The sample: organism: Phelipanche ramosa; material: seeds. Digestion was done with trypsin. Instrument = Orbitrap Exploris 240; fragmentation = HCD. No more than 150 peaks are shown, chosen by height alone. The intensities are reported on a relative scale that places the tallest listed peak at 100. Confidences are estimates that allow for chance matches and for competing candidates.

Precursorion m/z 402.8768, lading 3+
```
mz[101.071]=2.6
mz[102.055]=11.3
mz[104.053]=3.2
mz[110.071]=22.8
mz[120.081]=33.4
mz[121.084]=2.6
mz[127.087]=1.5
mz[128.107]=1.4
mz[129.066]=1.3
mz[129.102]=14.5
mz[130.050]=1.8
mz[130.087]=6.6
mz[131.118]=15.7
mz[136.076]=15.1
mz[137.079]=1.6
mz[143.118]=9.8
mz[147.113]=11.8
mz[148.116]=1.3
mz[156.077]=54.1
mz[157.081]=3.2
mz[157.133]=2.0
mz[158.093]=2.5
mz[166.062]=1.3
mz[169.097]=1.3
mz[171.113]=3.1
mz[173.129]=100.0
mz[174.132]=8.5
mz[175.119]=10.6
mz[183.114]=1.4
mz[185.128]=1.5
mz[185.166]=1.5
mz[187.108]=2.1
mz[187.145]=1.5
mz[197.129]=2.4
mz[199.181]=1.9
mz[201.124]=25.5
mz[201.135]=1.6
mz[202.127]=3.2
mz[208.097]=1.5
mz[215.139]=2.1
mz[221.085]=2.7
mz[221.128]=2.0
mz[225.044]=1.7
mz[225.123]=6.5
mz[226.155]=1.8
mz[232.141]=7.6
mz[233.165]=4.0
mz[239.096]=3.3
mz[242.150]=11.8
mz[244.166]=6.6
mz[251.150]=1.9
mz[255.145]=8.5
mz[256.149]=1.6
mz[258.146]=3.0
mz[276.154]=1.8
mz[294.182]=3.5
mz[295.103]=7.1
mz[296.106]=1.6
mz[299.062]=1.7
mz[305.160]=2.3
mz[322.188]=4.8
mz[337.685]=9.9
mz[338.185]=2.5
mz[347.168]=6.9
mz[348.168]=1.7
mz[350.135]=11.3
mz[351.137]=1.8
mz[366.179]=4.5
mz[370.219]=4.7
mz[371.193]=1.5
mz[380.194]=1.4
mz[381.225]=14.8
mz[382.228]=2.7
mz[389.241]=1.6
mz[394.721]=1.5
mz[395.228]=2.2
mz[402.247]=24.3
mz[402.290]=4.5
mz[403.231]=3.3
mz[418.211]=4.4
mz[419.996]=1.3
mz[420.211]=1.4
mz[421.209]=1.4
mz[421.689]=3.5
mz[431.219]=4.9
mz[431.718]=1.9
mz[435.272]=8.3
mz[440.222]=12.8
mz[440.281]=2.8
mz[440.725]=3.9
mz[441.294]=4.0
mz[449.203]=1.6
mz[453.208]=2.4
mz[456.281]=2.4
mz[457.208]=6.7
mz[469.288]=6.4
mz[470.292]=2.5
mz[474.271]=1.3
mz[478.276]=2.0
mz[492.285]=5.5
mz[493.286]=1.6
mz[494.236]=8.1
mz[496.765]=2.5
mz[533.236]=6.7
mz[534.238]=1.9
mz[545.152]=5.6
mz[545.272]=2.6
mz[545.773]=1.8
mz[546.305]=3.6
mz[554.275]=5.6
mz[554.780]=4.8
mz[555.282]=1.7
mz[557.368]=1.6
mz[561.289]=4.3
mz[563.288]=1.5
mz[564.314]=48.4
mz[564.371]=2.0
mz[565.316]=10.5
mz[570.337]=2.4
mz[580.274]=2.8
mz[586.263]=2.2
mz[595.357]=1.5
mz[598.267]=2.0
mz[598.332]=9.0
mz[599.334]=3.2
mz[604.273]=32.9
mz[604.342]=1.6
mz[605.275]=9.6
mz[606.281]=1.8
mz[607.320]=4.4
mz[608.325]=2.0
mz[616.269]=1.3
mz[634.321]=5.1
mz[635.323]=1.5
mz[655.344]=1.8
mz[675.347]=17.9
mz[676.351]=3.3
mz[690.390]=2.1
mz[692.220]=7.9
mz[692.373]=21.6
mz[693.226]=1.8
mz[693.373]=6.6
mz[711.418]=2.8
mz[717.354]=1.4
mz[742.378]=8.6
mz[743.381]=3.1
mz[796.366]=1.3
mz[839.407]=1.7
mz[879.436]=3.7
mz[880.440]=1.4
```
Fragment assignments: {"110.071": "imm. H", "120.081": "imm. F", "121.084": "imm. F+i", "129.102": "y1-H2O", "130.087": "y1-NH3", "136.076": "imm. Y", "137.079": "imm. Y+i", "147.113": "y1", "148.116": "y1+i", "187.108": "a2", "294.182": "y2", "395.228": "y3", "431.219": "y7-H2O^2", "431.718": "y7-H2O^2+i", "440.222": "y7^2", "440.725": "y7^2+i", "474.271": "y4-H2O", "492.285": "y4", "493.286": "y4+i", "496.765": "y8^2", "545.272": "y9-H2O^2", "545.773": "y9-H2O^2+i", "554.275": "y9^2", "554.780": "y9^2+i", "555.282": "y9^2+2i", "655.344": "y5", "742.378": "y6", "743.381": "y6+i", "879.436": "y7", "880.440": "y7+i"}
Likeliest peptide: VDIHSYPTFK
Certainty: 99%
Calculated mass: 1205.6081 Da
Precursor mass error: +0.4 ppm
Explained intensity: 20%
Backbone bonds with an ion: 9 of 9
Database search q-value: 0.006
Order not fixed by the main ion series: none